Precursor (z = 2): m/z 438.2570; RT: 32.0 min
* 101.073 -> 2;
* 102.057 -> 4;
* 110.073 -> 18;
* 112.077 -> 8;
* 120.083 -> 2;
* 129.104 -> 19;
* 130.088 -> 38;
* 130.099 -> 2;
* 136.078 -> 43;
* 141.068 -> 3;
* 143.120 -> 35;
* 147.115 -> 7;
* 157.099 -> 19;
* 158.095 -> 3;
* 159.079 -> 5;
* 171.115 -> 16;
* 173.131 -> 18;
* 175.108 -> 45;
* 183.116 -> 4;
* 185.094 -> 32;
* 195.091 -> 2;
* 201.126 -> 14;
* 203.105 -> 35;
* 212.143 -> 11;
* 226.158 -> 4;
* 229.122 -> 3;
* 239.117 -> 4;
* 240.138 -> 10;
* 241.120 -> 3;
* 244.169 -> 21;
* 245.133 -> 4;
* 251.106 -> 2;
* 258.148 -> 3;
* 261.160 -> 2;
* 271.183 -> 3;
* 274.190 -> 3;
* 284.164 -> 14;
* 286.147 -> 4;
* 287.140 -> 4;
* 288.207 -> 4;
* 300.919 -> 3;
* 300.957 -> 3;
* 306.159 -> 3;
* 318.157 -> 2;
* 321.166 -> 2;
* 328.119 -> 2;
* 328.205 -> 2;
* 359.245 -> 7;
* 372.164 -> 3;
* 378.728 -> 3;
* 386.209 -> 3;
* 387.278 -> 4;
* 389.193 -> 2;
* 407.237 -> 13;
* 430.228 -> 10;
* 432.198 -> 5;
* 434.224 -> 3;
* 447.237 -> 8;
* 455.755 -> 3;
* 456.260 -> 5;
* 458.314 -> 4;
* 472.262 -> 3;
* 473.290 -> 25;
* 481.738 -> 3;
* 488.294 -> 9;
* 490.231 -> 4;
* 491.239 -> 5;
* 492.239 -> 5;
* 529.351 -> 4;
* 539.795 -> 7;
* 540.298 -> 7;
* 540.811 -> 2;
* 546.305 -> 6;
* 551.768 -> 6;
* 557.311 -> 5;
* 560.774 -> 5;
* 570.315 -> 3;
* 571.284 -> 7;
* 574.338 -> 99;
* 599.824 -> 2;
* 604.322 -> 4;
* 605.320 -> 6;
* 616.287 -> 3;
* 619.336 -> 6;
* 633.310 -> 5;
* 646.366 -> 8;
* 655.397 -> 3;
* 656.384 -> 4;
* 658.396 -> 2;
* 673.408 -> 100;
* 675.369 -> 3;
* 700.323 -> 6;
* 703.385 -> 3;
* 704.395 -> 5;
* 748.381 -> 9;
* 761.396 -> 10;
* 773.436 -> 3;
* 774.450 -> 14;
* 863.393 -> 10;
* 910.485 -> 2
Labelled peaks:
* 288.207 = y2 +LR
* 359.245 = y3 +A
* 473.290 = y4 +N
* 574.338 = y5 +T
* 673.408 = y6 +V
* 774.450 = y7 +T
* 203.105 = b2 +TT
* 158.095 = y1-NH3
* 271.183 = y2-NH3
* 456.260 = y4-NH3
* 557.311 = y5-NH3
* 655.397 = y6-H2O
* 656.384 = y6-NH3
* 328.205 = y6-H2O++
* 378.728 = y7-H2O++
* 185.094 = b2-H2O
* 284.164 = b3-H2O
* 571.284 = b6-NH3
* 175.108 = a2
* 173.131 = internal-TV-CO
* 183.116 = internal-TV-H2O
* 201.126 = internal-TV
* 287.140 = internal-TNA
* 386.209 = internal-VTNA
Ranking: {"TTVTNALR": "99%"}
Chemical formula: C36H66N12O13 | Calculated mass: 874.4872 Da | Matched intensity: 46% | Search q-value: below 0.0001 | Measured neutral mass: 874.499 Da | Order taken from the database: L7-R8
Another precursor seems to contribute: ESEAALVR (2+), giving y2 274.190, y3 387.278, y4 458.314, y5 529.351, y6 658.396

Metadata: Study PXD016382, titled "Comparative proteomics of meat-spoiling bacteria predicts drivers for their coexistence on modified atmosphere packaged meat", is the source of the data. Sample details: material: bacterial cells; medium: meat simulation medium; time: exponential growth phase. For digestion, trypsin was used. Recorded with HCD fragmentation (instrument: Q Exactive HF-X).